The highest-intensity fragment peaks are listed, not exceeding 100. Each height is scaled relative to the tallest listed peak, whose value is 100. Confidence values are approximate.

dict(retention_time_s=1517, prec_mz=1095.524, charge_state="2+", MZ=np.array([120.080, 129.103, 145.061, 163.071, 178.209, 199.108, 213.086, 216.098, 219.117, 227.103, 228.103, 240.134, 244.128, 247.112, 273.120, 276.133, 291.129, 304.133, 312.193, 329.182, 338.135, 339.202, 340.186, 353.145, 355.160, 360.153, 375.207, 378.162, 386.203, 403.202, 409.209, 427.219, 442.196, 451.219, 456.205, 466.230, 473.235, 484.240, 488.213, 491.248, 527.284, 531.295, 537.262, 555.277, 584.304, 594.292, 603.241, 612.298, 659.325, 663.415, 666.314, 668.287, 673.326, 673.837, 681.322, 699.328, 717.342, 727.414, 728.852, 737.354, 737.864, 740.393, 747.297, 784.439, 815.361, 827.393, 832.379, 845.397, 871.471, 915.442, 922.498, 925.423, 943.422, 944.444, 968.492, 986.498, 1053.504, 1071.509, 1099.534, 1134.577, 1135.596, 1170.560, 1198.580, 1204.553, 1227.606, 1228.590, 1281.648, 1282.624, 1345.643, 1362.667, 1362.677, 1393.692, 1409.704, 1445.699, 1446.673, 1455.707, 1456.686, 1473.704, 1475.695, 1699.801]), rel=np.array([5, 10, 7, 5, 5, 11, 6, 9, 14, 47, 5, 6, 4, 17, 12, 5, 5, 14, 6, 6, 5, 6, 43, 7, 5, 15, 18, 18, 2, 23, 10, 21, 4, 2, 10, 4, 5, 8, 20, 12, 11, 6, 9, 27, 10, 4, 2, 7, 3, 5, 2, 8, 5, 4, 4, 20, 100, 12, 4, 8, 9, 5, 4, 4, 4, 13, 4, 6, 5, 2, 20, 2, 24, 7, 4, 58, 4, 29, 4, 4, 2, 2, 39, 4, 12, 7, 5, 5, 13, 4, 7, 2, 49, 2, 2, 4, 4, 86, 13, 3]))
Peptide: M[Oxidation]VGVKPVGSDPDFQPELSGAGS (near certain)
Chemical formula: C94H148N24O34S; Matched intensity: 75%; Measured neutral mass: 2189.033 Da
Fragment assignments: y2 = 163.071, y4 = 291.129, y5 = 378.162, y6 = 491.248, y8 = 717.342, y9 = 845.397, y12 = 1204.553, b2 = 247.112, b3 = 304.133, b4 = 403.202, b5 = 531.295, b7 = 727.414, b8 = 784.439, b9 = 871.471, b10 = 986.498, b12 = 1198.580, b13 = 1345.643, b13^2+ = 673.326, b14 = 1473.704, b14^2+ = 737.354, b16 = 1699.801, y2-18 = 145.061, y3-18 = 216.098, y4-18 = 273.120, y5-18 = 360.153, y6-18 = 473.235, y8-18 = 699.328, y9-18 = 827.393, b3-64 = 240.134, b4-64 = 339.202, b7-64 = 663.415, b10-64 = 922.498, b10-18 = 968.492, b12-64 = 1134.577, b13-64 = 1281.648, b14-64 = 1409.704, b14-18 = 1455.707, b14-17 = 1456.686, a2 = 219.117, a3 = 276.133, a4 = 375.207, int PE-28 = 199.108, int DP = 213.086, int PE = 227.103, int VGS = 244.128, int LSGA = 329.182, int PEL = 340.186, int QPE = 355.160, int PELS = 427.219, int PELSG = 484.240, int PDFQ = 488.213, int PELSGA = 555.277, imm(F) = 120.080

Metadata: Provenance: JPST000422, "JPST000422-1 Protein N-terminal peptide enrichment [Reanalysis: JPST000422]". Conditions of this sample: run type: fraction series; organism: Homo sapiens; strain: HEK293T; material: cells; extract: TrypN digest, SCX salt gradient fractionation; fraction: SCX fraction 15. The proteins were cleaved with trypsin. Mass spectrometer: Orbitrap Fusion Lumos.